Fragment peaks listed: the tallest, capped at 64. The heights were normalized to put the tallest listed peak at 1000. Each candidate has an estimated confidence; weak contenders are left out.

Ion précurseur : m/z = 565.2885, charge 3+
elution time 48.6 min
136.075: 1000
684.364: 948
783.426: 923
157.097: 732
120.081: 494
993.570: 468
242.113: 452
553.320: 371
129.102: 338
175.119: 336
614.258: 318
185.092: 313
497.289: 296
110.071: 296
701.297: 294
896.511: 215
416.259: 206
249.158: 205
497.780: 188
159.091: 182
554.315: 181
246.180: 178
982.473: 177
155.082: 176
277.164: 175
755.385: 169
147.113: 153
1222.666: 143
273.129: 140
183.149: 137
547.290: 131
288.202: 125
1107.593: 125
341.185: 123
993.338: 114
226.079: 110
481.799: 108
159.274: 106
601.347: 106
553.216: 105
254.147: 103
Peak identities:
- 175.12: y1 +R
- 288.20: y2 +L
- 416.26: y3 +Q
- 553.32: y4 +H
- 277.16: y4^2
- 684.36: y5 +M
- 783.43: y6 +V
- 896.51: y7 +L
- 993.57: y8 +P
- 497.29: y8^2
- 1107.59: y9 +N
- 554.32: y9^2
- 755.39: y13^2
- 185.09: b2 +SP
- 242.11: b3 +G
- 341.19: b4 +V
- 701.30: b7 +MDN
- 157.10: a2
- 155.08: internal PG
- 254.15: internal PGV
- 614.26: internal PGVMDN
- 110.07: immonium H
Top hit: SPGVMDNPLVMHQLR (99%)
Theoretical neutral mass: 1692.8440 Da
Mass error: -0.2 ppm
Organism: Homo sapiens
Precursor neutral mass: 1692.844 Da

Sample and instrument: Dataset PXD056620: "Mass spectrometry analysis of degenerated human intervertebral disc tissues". Species: Homo sapiens. The digest was prepared with trypsin. Mass spectrometer Q Exactive HF, fragmentation HCD.